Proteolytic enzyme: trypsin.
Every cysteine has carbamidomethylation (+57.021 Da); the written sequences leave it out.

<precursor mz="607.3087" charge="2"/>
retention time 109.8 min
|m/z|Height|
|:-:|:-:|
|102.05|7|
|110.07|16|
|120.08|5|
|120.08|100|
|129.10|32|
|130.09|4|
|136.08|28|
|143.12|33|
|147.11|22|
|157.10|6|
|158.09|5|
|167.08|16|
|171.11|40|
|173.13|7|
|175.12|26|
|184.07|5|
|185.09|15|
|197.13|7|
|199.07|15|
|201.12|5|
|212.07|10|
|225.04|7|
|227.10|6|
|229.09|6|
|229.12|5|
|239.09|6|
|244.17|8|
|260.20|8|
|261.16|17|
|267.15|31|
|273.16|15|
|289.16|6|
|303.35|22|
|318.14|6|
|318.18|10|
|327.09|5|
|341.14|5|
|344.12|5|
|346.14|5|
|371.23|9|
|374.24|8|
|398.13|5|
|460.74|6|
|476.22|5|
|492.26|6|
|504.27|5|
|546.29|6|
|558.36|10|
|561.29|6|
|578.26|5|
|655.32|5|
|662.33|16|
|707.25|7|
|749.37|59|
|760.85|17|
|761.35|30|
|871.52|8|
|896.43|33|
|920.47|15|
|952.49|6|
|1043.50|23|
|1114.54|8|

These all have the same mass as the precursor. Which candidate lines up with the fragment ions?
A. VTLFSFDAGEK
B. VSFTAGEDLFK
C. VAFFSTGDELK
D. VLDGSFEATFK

C
Matched b and y ions stand at 3 for A, 2 for B, 11 for C and 2 for D.

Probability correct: 99%
Annotation: 120.08 [imm(F)]; 749.37 [y7]; 171.11 [b2]; 143.12 [a2]; 896.43 [y8]; 129.10 [y1-H2O]; 1043.50 [y9]; 147.11 [y1]; 662.33 [y6]; 318.18 [b3]; 371.23 [y3-H2O]; 260.20 [y2]; 1114.54 [y10]; 102.05 [imm(E)]; 561.29 [y5]; 504.27 [y4]; 130.09 [y1-NH3]